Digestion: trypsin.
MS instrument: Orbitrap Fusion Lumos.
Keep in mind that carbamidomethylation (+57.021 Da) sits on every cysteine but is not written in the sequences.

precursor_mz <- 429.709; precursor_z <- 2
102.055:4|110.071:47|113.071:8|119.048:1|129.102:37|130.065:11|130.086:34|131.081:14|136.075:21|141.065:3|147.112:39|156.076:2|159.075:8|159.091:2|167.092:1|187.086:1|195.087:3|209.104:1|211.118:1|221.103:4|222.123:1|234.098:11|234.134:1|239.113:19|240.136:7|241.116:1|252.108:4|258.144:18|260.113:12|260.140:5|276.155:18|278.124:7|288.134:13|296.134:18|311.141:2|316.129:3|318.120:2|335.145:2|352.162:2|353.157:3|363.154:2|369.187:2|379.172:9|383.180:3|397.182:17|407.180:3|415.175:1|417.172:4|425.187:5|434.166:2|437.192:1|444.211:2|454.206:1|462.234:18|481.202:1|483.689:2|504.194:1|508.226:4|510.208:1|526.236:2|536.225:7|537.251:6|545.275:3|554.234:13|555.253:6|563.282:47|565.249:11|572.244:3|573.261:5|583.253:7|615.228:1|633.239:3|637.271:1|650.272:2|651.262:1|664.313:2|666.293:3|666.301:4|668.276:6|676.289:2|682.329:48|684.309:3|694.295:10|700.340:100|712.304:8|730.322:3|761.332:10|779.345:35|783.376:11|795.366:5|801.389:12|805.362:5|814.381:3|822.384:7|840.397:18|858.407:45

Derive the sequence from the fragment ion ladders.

The 2+ precursor at m/z 429.709 corresponds to a neutral mass of 857.403 Da.

Reading the y ions from the C-terminus, with water plus a proton (19.018) as the start:
y1 147.112: +128.094 = K
y2 276.155: +129.043 = E
y3 462.234: +186.079 = W
y4 563.282: +101.048 = T
y5 700.340: +137.058 = H
y6 801.389: +101.049 = T
Between the last y ion and the whole peptide (MH+): 57.02 = G

Reading the b ions from the N-terminus, with a proton (1.007) as the start:
b2 159.075: +158.068 = a gap that fits A + S, or G + T (order open)
b3 296.134: +137.059 = H
b4 397.182: +101.048 = T
b6 712.304: +315.122 = a gap that fits E + W (order open)
From the last b ion to the whole peptide (MH+ - H2O): 128.10 = K

The spectrum is assigned to GTHTWEK, calculated mass 857.403 Da.

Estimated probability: 0.99
Annotated peaks: 102.055 [immonium E], 110.071 [immonium H], 129.102 [y1-H2O], 130.086 [y1-NH3], 131.081 [a2], 141.065 [b2-H2O], 147.112 [y1], 159.075 [b2], 159.091 [immonium W], 211.118 [int TH-CO], 221.103 [int TH-H2O], 239.113 [int TH], 258.144 [y2-H2O], 260.140 [int TW-CO], 276.155 [y2], 278.124 [b3-H2O], 288.134 [int TW], 296.134 [b3], 316.129 [int WE], 369.187 [a4], 379.172 [b4-H2O], 397.182 [b4], 462.234 [y3], 526.236 [int THTW], 545.275 [y4-H2O], 554.234 [int HTWE], 563.282 [y4], 565.249 [b5-H2O], 682.329 [y5-H2O], 684.309 [a6], 694.295 [b6-H2O], 700.340 [y5], 712.304 [b6], 783.376 [y6-H2O], 801.389 [y6], 858.407 [parent]